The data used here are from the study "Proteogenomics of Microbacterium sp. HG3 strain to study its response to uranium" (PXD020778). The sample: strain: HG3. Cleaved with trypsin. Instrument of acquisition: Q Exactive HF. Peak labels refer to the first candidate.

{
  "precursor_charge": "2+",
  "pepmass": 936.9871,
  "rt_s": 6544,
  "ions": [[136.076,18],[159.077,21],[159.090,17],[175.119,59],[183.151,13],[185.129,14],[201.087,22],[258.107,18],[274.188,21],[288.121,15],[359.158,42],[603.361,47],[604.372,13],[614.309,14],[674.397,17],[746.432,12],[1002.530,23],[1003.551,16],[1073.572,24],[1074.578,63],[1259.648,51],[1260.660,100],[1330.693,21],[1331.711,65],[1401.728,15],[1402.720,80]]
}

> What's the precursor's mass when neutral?
The value is 1871.960 Da, the product of (m/z − 1.00728) and 2.

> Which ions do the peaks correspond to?
159.08: b2
159.09: immonium W
175.12: y1
185.13: internal AL
201.09: internal EA
258.11: internal EQ
288.12: b3
359.16: b4
603.36: y5
614.31: b7
674.40: y6
1002.53: y9
1073.57: y10
1259.65: y11
1330.69: y12
1401.73: y13

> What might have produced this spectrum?
TGEALAAWAEQAAPLFAR
Certainty: 0.99

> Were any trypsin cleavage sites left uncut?
Zero missed sites.

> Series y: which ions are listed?
y1, y5, y6, y9, y10, y11, y12 and y13.